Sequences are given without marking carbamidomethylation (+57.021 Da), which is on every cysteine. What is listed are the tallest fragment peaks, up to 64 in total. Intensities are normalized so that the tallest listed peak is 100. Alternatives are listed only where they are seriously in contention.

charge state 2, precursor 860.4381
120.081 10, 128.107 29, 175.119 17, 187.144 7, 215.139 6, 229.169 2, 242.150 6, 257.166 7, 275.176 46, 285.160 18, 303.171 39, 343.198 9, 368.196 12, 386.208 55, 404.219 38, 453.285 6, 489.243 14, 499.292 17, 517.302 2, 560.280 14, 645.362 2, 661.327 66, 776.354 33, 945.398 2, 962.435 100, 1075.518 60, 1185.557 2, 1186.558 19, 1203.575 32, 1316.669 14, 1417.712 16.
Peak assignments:
y1 +R: 175.119
y4 +GQE: 489.243
y5 +A: 560.280
y6 +T: 661.327
y7 +D: 776.354
y8 +W: 962.435
y9 +I: 1075.518
y10 +Q: 1203.575
y11 +L: 1316.669
y12 +T: 1417.712
b2 +(ac)-IF: 303.171
b3 +T: 404.219
b4 +L: 517.302
b5 +Q: 645.362
y10-H2O: 1185.557
y10-NH3: 1186.558
b2-H2O: 285.160
b3-H2O: 386.208
b4-H2O: 499.292
a1: 128.107
a2: 275.176
TL-CO internal: 187.144
TL internal: 215.139
LQ internal: 242.150
TLQ internal: 343.198
imm. F: 120.081
Proposed peptides:
* (ac)-IFTLQIWDTAGQER (possible)
* (ac)-LFTLQIWDTAGQER (possible)
Leucine and isoleucine cannot be told apart here.
Measured neutral mass: 1718.862 Da

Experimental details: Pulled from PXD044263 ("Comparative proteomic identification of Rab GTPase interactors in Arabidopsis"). The sample originates from Arabidopsis thaliana. Sample details: strain: Col-0; material: roots; treatment: naphthyl acetic acid; dose: 5 µM; time: 3 days after treatment (17 days growth); medium: 0.3x Murashige and Skoog, 1% sucrose, liquid; extract: anti-GFP co-immunoprecipitation of crosslinked microsomes. The protein sample was treated with trypsin for digestion. Analysis was carried out on Q Exactive.